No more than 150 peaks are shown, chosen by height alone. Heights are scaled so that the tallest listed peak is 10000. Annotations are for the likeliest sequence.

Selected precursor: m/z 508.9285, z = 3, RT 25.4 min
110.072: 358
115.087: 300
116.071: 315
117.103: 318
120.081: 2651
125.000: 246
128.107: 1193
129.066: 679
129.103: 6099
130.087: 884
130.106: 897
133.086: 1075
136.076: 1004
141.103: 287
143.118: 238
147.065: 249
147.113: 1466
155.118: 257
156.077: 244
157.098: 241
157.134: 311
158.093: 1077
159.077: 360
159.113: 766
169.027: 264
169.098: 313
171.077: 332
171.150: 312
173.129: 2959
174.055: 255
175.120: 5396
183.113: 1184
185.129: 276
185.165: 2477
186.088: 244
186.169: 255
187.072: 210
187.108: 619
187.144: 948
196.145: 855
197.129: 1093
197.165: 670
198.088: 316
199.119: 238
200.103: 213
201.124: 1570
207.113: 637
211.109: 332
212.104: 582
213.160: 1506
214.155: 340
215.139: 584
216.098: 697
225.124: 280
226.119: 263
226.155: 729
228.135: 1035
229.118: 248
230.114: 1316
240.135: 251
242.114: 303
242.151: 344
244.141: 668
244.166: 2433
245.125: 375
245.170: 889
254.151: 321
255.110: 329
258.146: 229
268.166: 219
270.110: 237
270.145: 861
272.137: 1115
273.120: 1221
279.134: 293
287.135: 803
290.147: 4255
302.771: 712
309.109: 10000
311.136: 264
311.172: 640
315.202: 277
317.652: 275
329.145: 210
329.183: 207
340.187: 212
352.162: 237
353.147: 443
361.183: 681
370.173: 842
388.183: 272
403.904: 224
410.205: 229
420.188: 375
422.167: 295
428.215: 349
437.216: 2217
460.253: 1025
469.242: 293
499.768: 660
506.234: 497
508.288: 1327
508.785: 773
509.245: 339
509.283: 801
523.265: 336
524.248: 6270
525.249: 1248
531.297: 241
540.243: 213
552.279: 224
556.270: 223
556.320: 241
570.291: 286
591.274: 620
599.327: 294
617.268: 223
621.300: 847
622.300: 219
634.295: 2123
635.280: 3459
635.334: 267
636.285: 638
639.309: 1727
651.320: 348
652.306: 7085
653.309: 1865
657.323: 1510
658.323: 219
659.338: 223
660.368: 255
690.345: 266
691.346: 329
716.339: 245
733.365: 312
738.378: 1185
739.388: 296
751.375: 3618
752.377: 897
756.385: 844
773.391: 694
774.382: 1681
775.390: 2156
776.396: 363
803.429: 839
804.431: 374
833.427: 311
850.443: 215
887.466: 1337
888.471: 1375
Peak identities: F immonium = 120.081; y1-17 = 158.093; int. GT = 159.077; int. SV-28 = 159.113; int. SV-18 = 169.098; a2 = 173.129; y1 = 175.120; b2-18 = 183.113; int. QG = 186.088; int. SV = 187.108; int. QS-18 = 198.088; b2 = 201.124; int. TQ-18 = 212.104; int. QS = 216.098; int. VQ = 228.135; int. TQ = 230.114; y2-18 = 272.137; y2-17 = 273.120; int. TQG = 287.135; y2 = 290.147; b3-18 = 311.172; y5-18(2+) = 317.652; b3 = 329.183; int. TQGT = 388.183; y3-17 = 420.188; y3 = 437.216; y8(2+) = 469.242; y4-18 = 506.234; y4 = 524.248; y4 iso1 = 525.249; y10(2+) = 570.291; y5-18 = 634.295; y5-17 = 635.280; y5-17 iso1 = 636.285; y5 = 652.306; y5 iso1 = 653.309; b7-18 = 657.323; b7-18 iso1 = 658.323; y6-18 = 733.365; y6 = 751.375; y6 iso1 = 752.377; b8-18 = 756.385; y7 = 850.443
Possible peptides:
1) VTQGTTSVVQSFN[Deamidated]R, probability 99%
Modifications: deamidation on N13 | Formula: C64H105N19O24 | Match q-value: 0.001 | Observed mass: 1523.764 Da | Order taken from the database: V1-T2

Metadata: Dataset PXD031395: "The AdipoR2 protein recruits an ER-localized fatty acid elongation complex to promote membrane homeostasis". Species listed for the study: Caenorhabditis elegans and Homo sapiens. Sample conditions: strain: HEK293; material: cells; genotype: HA::AdipoR2 stable expression; extract: anti-HA immunoprecipitate; method: Q Exactive HF, HCD. The proteins underwent trypsin digestion. Fragmentation was carried out by HCD.